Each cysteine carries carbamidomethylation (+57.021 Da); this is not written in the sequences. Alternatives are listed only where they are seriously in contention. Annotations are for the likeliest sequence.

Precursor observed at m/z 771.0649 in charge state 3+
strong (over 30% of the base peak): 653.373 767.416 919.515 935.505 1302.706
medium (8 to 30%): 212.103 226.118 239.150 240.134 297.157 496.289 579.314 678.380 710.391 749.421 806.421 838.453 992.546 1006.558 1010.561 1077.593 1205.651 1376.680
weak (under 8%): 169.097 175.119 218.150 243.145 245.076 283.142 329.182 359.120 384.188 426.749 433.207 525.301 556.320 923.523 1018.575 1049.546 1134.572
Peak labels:
  175.12 y1 +R
  556.32 y5
  653.37 y6 +P
  710.39 y7 +G
  767.42 y8 +G
  838.45 y9 +A
  935.51 y10 +P
  1049.55 y11 +N
  243.15 b2 +KN
  496.29 b5 +PGV
  806.42 b7 +YF
  919.52 b8 +L
  1018.58 b9 +V
  1376.68 b12 +DEN
  226.12 b2-NH3
  240.13 b5-NH3++
  169.10 internal-PA
  212.10 internal-NP
  245.08 internal-DE
  283.14 internal-NPA
  359.12 internal-DEN
Best candidate: KNPGVYFLVDENPAGGPPQGVR (confidence 0.99)
Modifications: none
Chemical formula: C104H159N29O31
Monoisotopic mass: 2310.1757 Da
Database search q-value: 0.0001
Neutral mass: 2310.173 Da

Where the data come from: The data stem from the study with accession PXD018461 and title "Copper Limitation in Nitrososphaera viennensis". The biological material was derived from Nitrososphaera viennensis EN76. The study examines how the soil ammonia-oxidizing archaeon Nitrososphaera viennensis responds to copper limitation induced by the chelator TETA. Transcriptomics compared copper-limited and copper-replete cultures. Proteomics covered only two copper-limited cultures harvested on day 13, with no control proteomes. The sample: strain: EN76; material: cells; treatment: copper limitation (TETA chelator); time: 13 days; extract: TRIzol protein extract. For digestion, trypsin was used. Mass spectrometer: Q Exactive Plus. Charge deconvolution was applied to those fragments whose charge was readable.